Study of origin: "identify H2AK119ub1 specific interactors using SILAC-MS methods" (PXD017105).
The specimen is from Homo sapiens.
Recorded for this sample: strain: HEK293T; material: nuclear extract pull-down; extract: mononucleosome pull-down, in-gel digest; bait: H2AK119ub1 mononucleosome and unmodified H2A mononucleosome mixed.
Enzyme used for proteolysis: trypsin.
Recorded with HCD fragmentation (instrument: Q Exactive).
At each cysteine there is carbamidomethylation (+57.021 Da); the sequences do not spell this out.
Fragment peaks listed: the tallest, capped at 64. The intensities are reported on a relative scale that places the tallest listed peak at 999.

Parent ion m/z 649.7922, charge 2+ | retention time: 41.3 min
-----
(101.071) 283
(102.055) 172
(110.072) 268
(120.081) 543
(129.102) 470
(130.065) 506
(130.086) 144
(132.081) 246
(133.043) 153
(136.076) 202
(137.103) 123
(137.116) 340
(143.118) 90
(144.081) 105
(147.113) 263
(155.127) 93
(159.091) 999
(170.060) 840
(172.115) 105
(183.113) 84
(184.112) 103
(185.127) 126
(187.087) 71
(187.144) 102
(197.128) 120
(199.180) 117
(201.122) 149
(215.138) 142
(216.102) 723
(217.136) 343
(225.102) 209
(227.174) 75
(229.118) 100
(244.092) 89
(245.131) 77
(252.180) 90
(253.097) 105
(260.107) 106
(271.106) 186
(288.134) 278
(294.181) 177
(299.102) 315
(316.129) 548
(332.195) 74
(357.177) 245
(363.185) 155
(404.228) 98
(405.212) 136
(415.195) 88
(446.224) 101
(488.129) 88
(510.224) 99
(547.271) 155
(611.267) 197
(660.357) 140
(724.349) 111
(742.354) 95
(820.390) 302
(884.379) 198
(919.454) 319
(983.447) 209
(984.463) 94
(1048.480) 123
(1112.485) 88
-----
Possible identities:
1. WEVCLTM(ox)SEK - 0.99
Precursor mass error: +1.2 ppm
Bond coverage: 8 of 9
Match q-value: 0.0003
Source protein: DNA topoisomerase 2-alpha (TOP2A, P11388)
Position in protein: 297-306
Precursor neutral mass: 1297.570 Da
Fragment matches:
-----
(101.071) 283 [?]
(102.055) 172 [immonium E]
(110.072) 268 [?]
(120.081) 543 [?]
(129.102) 470 [y1-H2O+]
(130.065) 506 [?]
(130.086) 144 [y1-NH3+]
(132.081) 246 [?]
(133.043) 153 [immonium C(cam)]
(136.076) 202 [?]
(137.103) 123 [?]
(137.116) 340 [?]
(143.118) 90 [?]
(144.081) 105 [?]
(147.113) 263 [y1+]
(155.127) 93 [?]
(159.091) 999 [immonium W]
(170.060) 840 [?]
(172.115) 105 [?]
(183.113) 84 [?]
(184.112) 103 [?]
(185.127) 126 [?]
(187.087) 71 [?]
(187.144) 102 [?]
(197.128) 120 [?]
(199.180) 117 [?]
(201.122) 149 [?]
(215.138) 142 [?]
(216.102) 723 [?]
(217.136) 343 [?]
(225.102) 209 [?]
(227.174) 75 [?]
(229.118) 100 [?]
(244.092) 89 [?]
(245.131) 77 [?]
(252.180) 90 [?]
(253.097) 105 [?]
(260.107) 106 [?]
(271.106) 186 [?]
(288.134) 278 [a2+]
(294.181) 177 [?]
(299.102) 315 [?]
(316.129) 548 [b2+]
(332.195) 74 [?]
(357.177) 245 [?]
(363.185) 155 [y3+]
(404.228) 98 [?]
(405.212) 136 [?]
(415.195) 88 [b3+]
(446.224) 101 [y4-CH4SO+]
(488.129) 88 [?]
(510.224) 99 [y4+]
(547.271) 155 [y5-CH4SO+]
(611.267) 197 [y5+]
(660.357) 140 [y6-CH4SO+]
(724.349) 111 [y6+]
(742.354) 95 [?]
(820.390) 302 [?]
(884.379) 198 [y7+]
(919.454) 319 [y8-CH4SO+]
(983.447) 209 [y8+]
(984.463) 94 [?]
(1048.480) 123 [?]
(1112.485) 88 [y9+]
-----